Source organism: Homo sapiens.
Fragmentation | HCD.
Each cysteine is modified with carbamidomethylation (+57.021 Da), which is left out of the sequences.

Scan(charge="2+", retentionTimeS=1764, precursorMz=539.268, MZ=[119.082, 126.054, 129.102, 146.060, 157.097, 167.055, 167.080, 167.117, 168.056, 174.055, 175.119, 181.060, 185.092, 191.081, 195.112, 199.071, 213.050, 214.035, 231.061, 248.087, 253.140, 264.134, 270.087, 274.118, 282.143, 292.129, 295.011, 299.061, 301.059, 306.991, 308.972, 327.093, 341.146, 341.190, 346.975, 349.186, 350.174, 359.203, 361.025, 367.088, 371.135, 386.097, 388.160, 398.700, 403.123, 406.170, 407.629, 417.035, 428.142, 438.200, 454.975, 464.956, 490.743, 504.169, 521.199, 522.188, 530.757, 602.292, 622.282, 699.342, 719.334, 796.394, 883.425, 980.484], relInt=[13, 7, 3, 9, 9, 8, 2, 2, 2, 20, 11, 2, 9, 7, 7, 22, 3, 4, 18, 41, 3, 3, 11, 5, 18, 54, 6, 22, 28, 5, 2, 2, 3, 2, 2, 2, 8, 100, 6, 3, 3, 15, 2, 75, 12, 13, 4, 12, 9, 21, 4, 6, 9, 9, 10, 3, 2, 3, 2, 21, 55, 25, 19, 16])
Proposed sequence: PPSPPGADPSR (prob. 99%)
Modified residues: none
Theoretical neutral mass: 1076.5251 Da
Residues whose order the peaks leave open: G6-D8, P9-S10
Annotation: y3 at 359.203 | y8^2+ at 398.700 | b8 at 719.334 | y8 at 796.394 | internal PPGAD at 438.200 | y7 at 699.342 | y9 at 883.425 | b3 at 282.143 | y10 at 980.484 | y1 at 175.119 | internal PS-28 at 157.097 | internal PS at 185.092 | y10^2+ at 490.743 | y7^2+ at 350.174 | b2 at 195.112 | b3-18 at 264.134 | internal PGAD at 341.146 | y6 at 602.292 | precursor-17^2+ at 530.757 | y3-18 at 341.190 | internal PS-18 at 167.080 | a2 at 167.117